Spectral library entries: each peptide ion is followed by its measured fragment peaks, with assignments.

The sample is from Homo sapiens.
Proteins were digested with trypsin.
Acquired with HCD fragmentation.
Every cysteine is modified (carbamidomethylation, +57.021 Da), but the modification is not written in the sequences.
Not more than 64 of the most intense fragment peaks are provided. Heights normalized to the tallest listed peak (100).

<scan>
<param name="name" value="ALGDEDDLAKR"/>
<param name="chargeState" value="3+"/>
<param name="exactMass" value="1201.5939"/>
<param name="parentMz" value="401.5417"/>
<mz>127.051 129.103 145.062 147.114 157.135 171.114 173.057 175.120 185.114 185.130 199.073 201.125 202.108 215.141 217.084 227.067 242.151 244.173 245.078 260.199 286.189 300.182 301.687 302.100 303.216 341.147 342.095 357.226 359.200 360.104 374.253 399.116 414.717 417.127 418.268 423.722 470.236 470.732 472.728 481.236 487.338 489.305 491.738 496.135 500.742 509.747 514.146 532.157 566.286 583.287 584.268 586.333 599.355 600.337 602.366 617.365 618.322 699.380 717.393 794.305 828.423 846.437 961.467 1018.486</mz>
<i>14 5 8 3 100 1 19 21 1 24 2 2 5 2 5 3 2 4 9 2 2 3 6 5 9 2 3 2 9 4 25 2 29 3 2 22 3 2 2 18 24 7 2 2 8 84 2 3 8 3 2 2 3 10 29 15 4 4 41 1 7 19 2 4</i>
<ion>"" "" "int. GD-CO" "" "a2" "int. LG" "int. GD" "y1" "" "b2" "" "" "" "" "int. DE-CO" "int. DE-H2O" "b3" "y4^2" "int. DE" "" "y2-NH3" "" "y5^2" "int. GDE" "y2" "" "int. DED-H2O" "y3-NH3" "y6^2" "int. DED" "y3" "" "y7-H2O^2" "int. GDED" "" "y7^2" "" "" "" "y8^2" "y4" "" "" "" "y9-H2O^2" "y9^2" "" "" "y10^2" "" "" "" "" "" "y5" "" "" "y6-H2O" "y6" "" "y7-H2O" "y7" "y8" "y9"</ion>
</scan>
Estimated probability: 99%

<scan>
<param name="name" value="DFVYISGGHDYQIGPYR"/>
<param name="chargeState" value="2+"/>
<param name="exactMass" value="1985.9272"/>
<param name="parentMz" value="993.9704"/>
<mz>120.081 136.076 175.119 235.107 235.143 249.160 263.102 263.137 277.154 317.149 334.177 362.171 364.182 392.181 410.207 430.233 435.233 454.168 475.233 480.213 492.256 497.240 525.234 574.779 605.338 610.319 631.800 638.318 675.314 730.315 731.856 733.395 804.884 813.388 813.889 862.926 863.425 896.460 936.454 936.956 948.462 976.446 984.966 985.466 1011.489 1091.471 1098.500 1099.504 1148.549 1205.566 1254.554 1255.532 1262.589 1331.614 1332.609 1349.622 1382.606 1383.594 1462.707 1463.709 1495.686 1496.687 1553.727 1625.771</mz>
<i>3 8 7 26 4 6 74 4 4 4 2 100 4 2 2 2 8 3 3 2 35 4 35 6 11 3 5 7 22 2 18 10 4 23 36 8 10 24 4 5 3 4 6 8 14 6 2 3 12 12 3 4 37 3 4 78 4 4 22 23 5 6 2 14</i>
<ion>"imm(F)" "imm(Y)" "y1" "a2" "int. VY-CO" "int. YI-CO" "b2" "int. VY" "int. YI" "" "a3" "b3" "" "" "int. FVY" "" "y3" "" "y4-NH3" "" "y4" "y8-H2O^2" "b4" "y9^2" "y5" "a5" "y11^2" "b5" "y12^2" "" "y13^2" "y6" "" "y14^2" "y14^2 isotope" "y15^2" "y15^2 isotope" "y7" "y16^2" "y16^2 isotope" "a9" "b9" "parent-H2O^2" "parent-NH3^2" "y8" "b10" "" "" "y9" "y10" "" "" "y11" "y12-H2O" "y12-H2O isotope" "y12" "b12" "" "y13" "y13 isotope" "b13" "b13 isotope" "" "y14"</ion>
</scan>
Estimated probability: 99%